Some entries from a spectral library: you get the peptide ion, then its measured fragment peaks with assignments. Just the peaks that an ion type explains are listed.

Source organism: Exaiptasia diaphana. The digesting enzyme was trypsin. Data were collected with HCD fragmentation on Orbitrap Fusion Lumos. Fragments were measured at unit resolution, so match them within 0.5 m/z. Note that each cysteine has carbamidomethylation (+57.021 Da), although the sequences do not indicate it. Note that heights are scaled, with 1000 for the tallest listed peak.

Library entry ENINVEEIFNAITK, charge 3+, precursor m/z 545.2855
<peak mz="120.17" i="954"/> [imm(F)]
<peak mz="129.17" i="368"/> [y1-H2O]
<peak mz="147.16" i="347"/> [y1]
<peak mz="244.19" i="260"/> [b2]
<peak mz="248.19" i="329"/> [y2]
<peak mz="361.36" i="301"/> [y3]
<peak mz="432.31" i="672"/> [y4]
<peak mz="433.27" i="238"/> [y4 iso1]
<peak mz="453.29" i="333"/> [b4-H2O]
<peak mz="570.43" i="376"/> [b5]
<peak mz="693.44" i="1000"/> [y6]
<peak mz="694.42" i="476"/> [y6 iso1]
<peak mz="806.50" i="277"/> [y7]
<peak mz="935.54" i="291"/> [y8]
Match confidence: 99%

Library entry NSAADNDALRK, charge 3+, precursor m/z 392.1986
<peak mz="129.10" i="1000"/> [y1-H2O]
<peak mz="147.13" i="254"/> [y1]
<peak mz="174.17" i="245"/> [a2]
<peak mz="185.11" i="180"/> [b2-NH3]
<peak mz="202.13" i="233"/> [b2]
<peak mz="230.16" i="153"/> [b5(2+)]
<peak mz="244.33" i="420"/> [y4(2+)]
<peak mz="256.14" i="144"/> [b3-NH3]
<peak mz="303.38" i="155"/> [y2]
<peak mz="359.02" i="449"/> [y6(2+)]
<peak mz="371.25" i="156"/> [b8-H2O(2+)]
<peak mz="399.32" i="193"/> [y3-NH3]
<peak mz="416.39" i="879"/> [y3]
<peak mz="417.37" i="157"/> [y3 iso1]
<peak mz="451.98" i="708"/> [y8(2+)]
<peak mz="487.47" i="608"/> [y4 or y9(2+)]
<peak mz="602.43" i="275"/> [y5]
<peak mz="716.54" i="249"/> [y6]
<peak mz="831.49" i="369"/> [y7]
<peak mz="832.45" i="142"/> [y7 iso1]
<peak mz="902.54" i="204"/> [y8]
Match confidence: 99%

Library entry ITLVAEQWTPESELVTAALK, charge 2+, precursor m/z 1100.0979
<peak mz="129.18" i="108"/> [y1-H2O]
<peak mz="147.10" i="96"/> [y1]
<peak mz="197.17" i="162"/> [b2-H2O]
<peak mz="215.15" i="147"/> [b2]
<peak mz="310.25" i="510"/> [b3-H2O]
<peak mz="314.22" i="175"/> [y3-NH3]
<peak mz="328.32" i="198"/> [b3]
<peak mz="399.23" i="251"/> [a4]
<peak mz="402.33" i="98"/> [y4]
<peak mz="427.35" i="149"/> [b4]
<peak mz="498.36" i="119"/> [b5]
<peak mz="503.25" i="270"/> [y5]
<peak mz="602.40" i="114"/> [y6]
<peak mz="715.39" i="136"/> [y7]
<peak mz="931.68" i="124"/> [y9]
<peak mz="941.63" i="107"/> [b8]
<peak mz="1042.60" i="118"/> [b9]
<peak mz="1157.68" i="1000"/> [y11]
<peak mz="1158.72" i="599"/> [y11 iso1]
<peak mz="1258.72" i="439"/> [y12]
<peak mz="1259.73" i="323"/> [y12 iso1]
<peak mz="1444.87" i="163"/> [y13]
Match confidence: 99%

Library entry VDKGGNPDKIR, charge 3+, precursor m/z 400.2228
<peak mz="175.10" i="531"/> [y1]
<peak mz="288.20" i="475"/> [y2]
<peak mz="315.03" i="1000"/> [y5(2+)]
<peak mz="416.30" i="913"/> [y3]
<peak mz="428.91" i="425"/> [y8(2+)]
<peak mz="492.96" i="700"/> [y9(2+)]
<peak mz="628.45" i="820"/> [y5]
<peak mz="856.56" i="736"/> [y8]
Match confidence: 99%